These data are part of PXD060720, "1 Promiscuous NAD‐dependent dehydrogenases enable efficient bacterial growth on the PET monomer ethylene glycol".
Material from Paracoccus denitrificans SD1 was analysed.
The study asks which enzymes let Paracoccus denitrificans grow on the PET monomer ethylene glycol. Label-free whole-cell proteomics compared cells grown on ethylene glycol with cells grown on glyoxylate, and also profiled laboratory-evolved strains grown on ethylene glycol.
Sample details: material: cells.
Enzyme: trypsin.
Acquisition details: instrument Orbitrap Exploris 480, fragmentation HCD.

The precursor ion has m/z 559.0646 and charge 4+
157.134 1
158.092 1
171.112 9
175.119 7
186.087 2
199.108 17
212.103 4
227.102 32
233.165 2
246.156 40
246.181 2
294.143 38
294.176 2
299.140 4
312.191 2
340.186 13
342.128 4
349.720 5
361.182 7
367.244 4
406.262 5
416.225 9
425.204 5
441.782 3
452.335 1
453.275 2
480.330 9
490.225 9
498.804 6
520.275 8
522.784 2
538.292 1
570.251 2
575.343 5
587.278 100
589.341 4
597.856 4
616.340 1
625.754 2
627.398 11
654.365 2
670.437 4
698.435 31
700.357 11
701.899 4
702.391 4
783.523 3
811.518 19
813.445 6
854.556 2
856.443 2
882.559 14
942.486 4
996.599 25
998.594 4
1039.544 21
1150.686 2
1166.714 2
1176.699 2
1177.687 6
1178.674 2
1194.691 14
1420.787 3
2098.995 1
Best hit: RPIIFALANPTPEILPEDAR [0.99]
Modified residues: none; Formula: C102H165N27O29; Theoretical neutral mass: 2232.2267 Da; Share of listed intensity explained: 90%; Bonds covered: 16 of 19; Species: Paracoccus denitrificans; Precursor neutral mass: 2232.229 Da; Stretches of unproven order: R1-I3, P10-T11
Assigned peaks: 158.092 is y1-NH3+, 171.112 is PT-CO internal, 175.119 is y1+, 186.087 is AN internal, 199.108 is PT internal, 212.103 is NP internal, 227.102 is PE internal, 246.156 is y2+, 294.143 is y5++, 340.186 is PEI internal, 342.128 is PED internal, 349.720 is b6++, 361.182 is y3+, 367.244 is b3+, 406.262 is b7++, 425.204 is PTPE internal, 441.782 is b8++, 452.335 is a4+, 480.330 is b4+, 490.225 is y4+, 498.804 is b9++, 520.275 is y9++, 570.251 is y5-NH3+, 587.278 is y5+, 589.341 is b11-NH3++, 597.856 is b11++, 627.398 is b5+, 670.437 is a6+, 698.435 is b6+, 700.357 is y6+, 701.899 is b13-H2O++, 702.391 is b13-NH3++, 783.523 is a7+, 811.518 is b7+, 813.445 is y7+, 854.556 is a8+, 882.559 is b8+, 942.486 is y8+, 996.599 is b9+, 1039.544 is y9+, 1176.699 is b11-H2O+, 1194.691 is b11+, 1420.787 is b13+